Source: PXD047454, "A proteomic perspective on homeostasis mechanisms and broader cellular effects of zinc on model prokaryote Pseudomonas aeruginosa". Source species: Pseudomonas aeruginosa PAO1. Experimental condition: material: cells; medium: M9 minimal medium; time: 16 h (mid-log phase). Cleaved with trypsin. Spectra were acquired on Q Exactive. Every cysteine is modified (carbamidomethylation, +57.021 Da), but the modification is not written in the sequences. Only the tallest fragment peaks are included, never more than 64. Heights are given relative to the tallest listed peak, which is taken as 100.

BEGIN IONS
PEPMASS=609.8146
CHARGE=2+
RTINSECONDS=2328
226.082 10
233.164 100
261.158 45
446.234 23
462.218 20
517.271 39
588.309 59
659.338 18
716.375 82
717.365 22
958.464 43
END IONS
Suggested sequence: FLNQGAAAGQGGK (confident)
Modifications: none
Calculated mass: 1217.6153 Da
Precursor error: -0.5 ppm
Intensity explained: 89%
Bond coverage: 7 of 12
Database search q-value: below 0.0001
What each peak is: 233.164: a2, 261.158: b2, 446.234: y5, 517.271: y6, 588.309: y7, 659.338: y8, 716.375: y9, 958.464: b10